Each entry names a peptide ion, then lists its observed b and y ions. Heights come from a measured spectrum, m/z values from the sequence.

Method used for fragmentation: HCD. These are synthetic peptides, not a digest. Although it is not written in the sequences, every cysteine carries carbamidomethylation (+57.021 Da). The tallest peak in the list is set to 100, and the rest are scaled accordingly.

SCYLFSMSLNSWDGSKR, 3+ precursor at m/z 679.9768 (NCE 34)
(175.119; 29) [y1],
(248.070; 100) [b2],
(303.214; 5) [y2],
(411.133; 40) [b3],
(418.206; 3) [y7++],
(447.267; 56) [y4],
(475.228; 6) [y8++],
(524.217; 4) [b4],
(531.770; 6) [y9++],
(562.294; 28) [y5],
(575.286; 17) [y10++],
(640.806; 17) [y11++],
(684.322; 31) [y12++],
(748.374; 26) [y6],
(757.856; 34) [y13++],
(814.398; 14) [y14++],
(835.406; 40) [y7],
(895.930; 9) [y15++],
(932.406; 16) [b16++],
(949.449; 67) [y8],
(1062.533; 26) [y9],
(1149.565; 53) [y10],
(1280.605; 14) [y11],
(1367.637; 22) [y12],
(1514.706; 10) [y13]

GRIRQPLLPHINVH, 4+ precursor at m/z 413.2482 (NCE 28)
(156.077; 50) [y1],
(242.161; 8) [b4++],
(255.145; 8) [y2],
(306.190; 8) [b5++],
(358.696; 12) [y6++],
(369.188; 17) [y3],
(390.240; 25) [b10+++],
(411.259; 38) [b7++],
(427.935; 4) [b11+++],
(465.949; 46) [b12+++],
(467.801; 100) [b8++],
(482.272; 29) [y4],
(498.972; 8) [b13+++],
(516.327; 33) [b9++],
(584.857; 33) [b10++],
(619.331; 8) [y5]

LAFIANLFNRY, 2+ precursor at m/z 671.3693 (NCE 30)
(185.128; 35) [b2],
(332.197; 60) [b3],
(338.182; 3) [y2],
(445.281; 7) [b4],
(452.225; 11) [y3],
(579.309; 3) [y9++],
(599.294; 41) [y4],
(630.361; 2) [b6],
(712.378; 17) [y5],
(826.421; 51) [y6],
(897.458; 100) [y7],
(1010.542; 35) [y8],
(1157.610; 23) [y9],
(1228.647; 8) [y10]